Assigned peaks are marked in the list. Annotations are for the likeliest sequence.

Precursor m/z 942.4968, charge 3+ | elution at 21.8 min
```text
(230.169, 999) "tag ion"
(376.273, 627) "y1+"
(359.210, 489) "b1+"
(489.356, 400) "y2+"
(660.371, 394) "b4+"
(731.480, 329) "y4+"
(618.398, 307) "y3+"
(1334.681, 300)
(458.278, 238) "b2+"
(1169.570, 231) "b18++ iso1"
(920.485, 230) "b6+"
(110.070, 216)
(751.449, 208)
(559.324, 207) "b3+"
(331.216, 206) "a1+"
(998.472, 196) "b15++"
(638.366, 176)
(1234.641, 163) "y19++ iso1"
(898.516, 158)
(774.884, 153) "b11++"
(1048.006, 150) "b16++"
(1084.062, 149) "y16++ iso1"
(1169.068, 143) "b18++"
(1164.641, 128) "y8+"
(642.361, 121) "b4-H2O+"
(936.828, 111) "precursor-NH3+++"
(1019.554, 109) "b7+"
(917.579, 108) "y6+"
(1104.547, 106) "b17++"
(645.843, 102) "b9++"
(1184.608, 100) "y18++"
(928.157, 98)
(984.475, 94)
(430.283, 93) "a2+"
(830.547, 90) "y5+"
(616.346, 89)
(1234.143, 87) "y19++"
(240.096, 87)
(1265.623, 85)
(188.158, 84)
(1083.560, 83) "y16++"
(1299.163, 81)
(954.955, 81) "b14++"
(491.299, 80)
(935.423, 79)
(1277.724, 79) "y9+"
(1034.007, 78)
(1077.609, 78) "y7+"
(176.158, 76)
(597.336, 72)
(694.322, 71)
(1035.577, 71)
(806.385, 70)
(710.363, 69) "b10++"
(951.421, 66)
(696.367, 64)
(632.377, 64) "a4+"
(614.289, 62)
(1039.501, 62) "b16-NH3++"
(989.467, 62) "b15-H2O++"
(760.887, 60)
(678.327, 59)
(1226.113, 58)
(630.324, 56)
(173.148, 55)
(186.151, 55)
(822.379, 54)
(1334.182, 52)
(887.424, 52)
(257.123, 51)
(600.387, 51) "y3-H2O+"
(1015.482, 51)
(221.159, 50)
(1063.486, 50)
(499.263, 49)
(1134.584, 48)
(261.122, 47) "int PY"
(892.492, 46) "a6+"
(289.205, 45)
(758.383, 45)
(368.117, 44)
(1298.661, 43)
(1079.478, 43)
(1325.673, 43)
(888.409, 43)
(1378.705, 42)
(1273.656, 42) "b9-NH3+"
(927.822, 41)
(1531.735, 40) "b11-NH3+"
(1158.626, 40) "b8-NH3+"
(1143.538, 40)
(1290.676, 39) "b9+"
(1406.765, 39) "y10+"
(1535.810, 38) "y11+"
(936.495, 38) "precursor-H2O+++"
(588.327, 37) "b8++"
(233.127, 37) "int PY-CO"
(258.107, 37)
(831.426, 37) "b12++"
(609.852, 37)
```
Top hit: (tmt)-EVTTPYVRDEELSC(cam)SVLELK(tmt)
ID confidence: 98%
Matched intensity: 68%
Bonds covered: 18 of 19
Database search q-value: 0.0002
Neutral mass: 2824.469 Da
Residues whose order the peaks leave open: P5-Y6

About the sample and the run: Protease for the digest: trypsin. Fragmented by HCD.